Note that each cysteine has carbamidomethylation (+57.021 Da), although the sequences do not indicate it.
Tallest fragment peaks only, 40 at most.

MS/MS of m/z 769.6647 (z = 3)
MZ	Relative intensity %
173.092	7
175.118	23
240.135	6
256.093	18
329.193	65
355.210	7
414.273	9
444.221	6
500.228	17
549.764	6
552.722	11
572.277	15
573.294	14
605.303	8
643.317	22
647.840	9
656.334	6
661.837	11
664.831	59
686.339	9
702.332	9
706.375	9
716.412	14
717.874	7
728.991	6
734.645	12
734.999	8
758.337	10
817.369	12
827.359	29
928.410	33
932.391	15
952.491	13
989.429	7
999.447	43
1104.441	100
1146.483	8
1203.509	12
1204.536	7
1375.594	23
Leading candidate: no peptide assigned
Neutral mass: 2305.972 Da

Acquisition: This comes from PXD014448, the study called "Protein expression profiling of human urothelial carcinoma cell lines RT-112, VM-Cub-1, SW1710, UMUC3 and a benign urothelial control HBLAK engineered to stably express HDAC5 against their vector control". The sample was prepared from Homo sapiens. Recorded for this sample: strain: VM-CUB-1; material: cultured cells; genotype: HDAC5 overexpression (lentiviral); health: urothelial carcinoma; medium: DMEM GlutaMAX with 10% fetal calf serum. Cleavage enzyme: trypsin. Instrument: Q Exactive; fragmentation: HCD.